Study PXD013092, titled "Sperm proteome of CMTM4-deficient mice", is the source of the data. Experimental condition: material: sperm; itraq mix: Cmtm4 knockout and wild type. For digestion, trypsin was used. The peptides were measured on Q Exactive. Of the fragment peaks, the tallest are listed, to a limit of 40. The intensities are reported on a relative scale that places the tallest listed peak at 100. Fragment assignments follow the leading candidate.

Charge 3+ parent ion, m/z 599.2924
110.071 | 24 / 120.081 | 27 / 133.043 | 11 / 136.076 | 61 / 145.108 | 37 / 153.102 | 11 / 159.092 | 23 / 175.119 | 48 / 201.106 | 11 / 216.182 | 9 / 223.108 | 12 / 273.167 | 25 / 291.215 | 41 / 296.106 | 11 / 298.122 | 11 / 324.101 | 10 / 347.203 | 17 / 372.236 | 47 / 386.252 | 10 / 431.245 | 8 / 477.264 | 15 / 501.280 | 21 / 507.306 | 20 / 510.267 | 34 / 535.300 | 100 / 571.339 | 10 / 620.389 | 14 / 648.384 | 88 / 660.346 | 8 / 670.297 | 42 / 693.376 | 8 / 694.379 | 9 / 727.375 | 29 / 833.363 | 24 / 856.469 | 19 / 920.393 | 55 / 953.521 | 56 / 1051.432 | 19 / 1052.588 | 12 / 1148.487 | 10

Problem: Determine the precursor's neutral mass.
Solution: Neutral mass = 3 × (m/z − 1.00728) = 1794.855 Da.

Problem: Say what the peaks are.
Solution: 175.119 -> y1 +R, 347.203 -> y3 +AT, 510.267 -> y4 +Y, 670.297 -> y5 +C(cam), 833.363 -> y6 +Y, 920.393 -> y7 +S, 1051.432 -> y8 +M, 1148.487 -> y9 +P, 273.167 -> b1 +(itraq4)-Q, 372.236 -> b2 +V, 535.300 -> b3 +Y, 648.384 -> b4 +L, 507.306 -> a3, 620.389 -> a4, 296.106 -> int YC(cam)-CO, 324.101 -> int YC(cam), 133.043 -> immonium C(cam), 136.076 -> immonium Y, 145.108 -> whole tag

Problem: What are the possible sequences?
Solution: (itraq4)-QVYLPMSYC(cam)YATR
Probability: 99%

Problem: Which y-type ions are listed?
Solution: y1, y3, y4, y5, y6, y7, y8 and y9.

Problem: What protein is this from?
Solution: Lanosterol synthase (Lss, Q8BLN5), residues 236 to 248.